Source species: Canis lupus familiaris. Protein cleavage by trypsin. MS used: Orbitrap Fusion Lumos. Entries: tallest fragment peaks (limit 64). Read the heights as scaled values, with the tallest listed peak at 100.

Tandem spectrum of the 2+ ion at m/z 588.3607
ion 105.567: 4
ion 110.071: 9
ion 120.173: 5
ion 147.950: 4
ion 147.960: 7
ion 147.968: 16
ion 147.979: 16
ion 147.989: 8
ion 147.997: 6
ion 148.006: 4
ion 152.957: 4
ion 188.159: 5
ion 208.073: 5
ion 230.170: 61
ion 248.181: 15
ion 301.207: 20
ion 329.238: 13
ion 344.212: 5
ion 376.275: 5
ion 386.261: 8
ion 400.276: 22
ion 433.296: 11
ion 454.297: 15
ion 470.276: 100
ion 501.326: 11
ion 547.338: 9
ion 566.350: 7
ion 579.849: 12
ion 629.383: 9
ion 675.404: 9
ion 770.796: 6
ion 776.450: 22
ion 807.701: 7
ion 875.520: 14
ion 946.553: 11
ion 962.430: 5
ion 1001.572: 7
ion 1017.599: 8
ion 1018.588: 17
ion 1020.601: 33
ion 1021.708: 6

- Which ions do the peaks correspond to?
  376.275 = y1, 433.296 = y2, 547.338 = y3, 675.404 = y4, 776.450 = y5, 875.520 = y6, 301.207 = b1, 400.276 = b2, 501.326 = b3, 629.383 = b4, 579.849 = precursor-17(2+), 230.170 = cleaved tag

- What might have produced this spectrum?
  [+229.1629]-AVTQNGK[+229.1629]
Confidence: 99%
Close rivals: none

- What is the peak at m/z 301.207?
  The ion b1 gives the peak at m/z 301.207; it corresponds to the first residue (A), charge 1+.

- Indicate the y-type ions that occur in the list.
  y1, y2, y3, y4, y5 and y6.

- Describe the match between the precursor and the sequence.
  Since the calculated m/z is 588.3611, the error works out to -0.6 ppm.

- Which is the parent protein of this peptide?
  Fork-head domain-containing protein (A0A8C0NGI6), residues 716 to 722 (other genes whose proteins hold it: 3).